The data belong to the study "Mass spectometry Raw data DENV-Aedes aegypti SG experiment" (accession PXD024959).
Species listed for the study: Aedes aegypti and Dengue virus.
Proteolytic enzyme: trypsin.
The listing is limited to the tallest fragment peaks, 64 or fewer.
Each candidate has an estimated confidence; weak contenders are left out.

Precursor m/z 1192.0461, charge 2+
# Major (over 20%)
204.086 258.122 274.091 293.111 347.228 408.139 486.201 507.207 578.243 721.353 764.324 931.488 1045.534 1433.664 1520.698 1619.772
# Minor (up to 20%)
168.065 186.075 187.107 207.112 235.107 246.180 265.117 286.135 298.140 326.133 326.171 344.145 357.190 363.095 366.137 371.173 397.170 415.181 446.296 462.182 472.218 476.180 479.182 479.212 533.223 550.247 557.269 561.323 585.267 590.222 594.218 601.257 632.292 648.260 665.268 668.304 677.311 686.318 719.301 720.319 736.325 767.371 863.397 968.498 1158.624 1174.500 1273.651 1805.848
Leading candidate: YEDVAWVSC[Carbamidomethyl]DLNPLC[Carbamidomethyl]DVTVK - firm
Elemental formula: C104H159N25O35S2
Precursor error: -4.0 ppm
Bond coverage: 16 of 19
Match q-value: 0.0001
Neutral mass: 2382.078 Da
Stretches of unproven order: Y1-E2, P13-L14, V19-K20
What each peak is: y2 +VK = 246.180; y3 +T = 347.228; y4 +V = 446.296; y5 +D = 561.323; y6 +C[Carbamidomethyl] = 721.353; y8 +PL = 931.488; y9 +N = 1045.534; y10 +L = 1158.624; y11 +D = 1273.651; y12 +C[Carbamidomethyl] = 1433.664; y13 +S = 1520.698; y14 +V = 1619.772; y15 +W = 1805.848; b2 +YE = 293.111; b3 +D = 408.139; b4 +V = 507.207; b5 +A = 578.243; b6 +W = 764.324; b7 +V = 863.397; a2 = 265.117; a4 = 479.212; a5 = 550.247; a6 = 736.325; int. VS = 187.107; int. AW = 258.122; int. EDV-H2O = 326.133; int. EDV = 344.145; int. VAW = 357.190; int. SC[Carbamidomethyl]D = 363.095; int. PLC[Carbamidomethyl] = 371.173; int. EDVA = 415.181; int. DVAW = 472.218; int. SC[Carbamidomethyl]DL = 476.180; int. PLC[Carbamidomethyl]D = 486.201; int. PLC[Carbamidomethyl]DV = 585.267; int. PLC[Carbamidomethyl]DVT = 686.318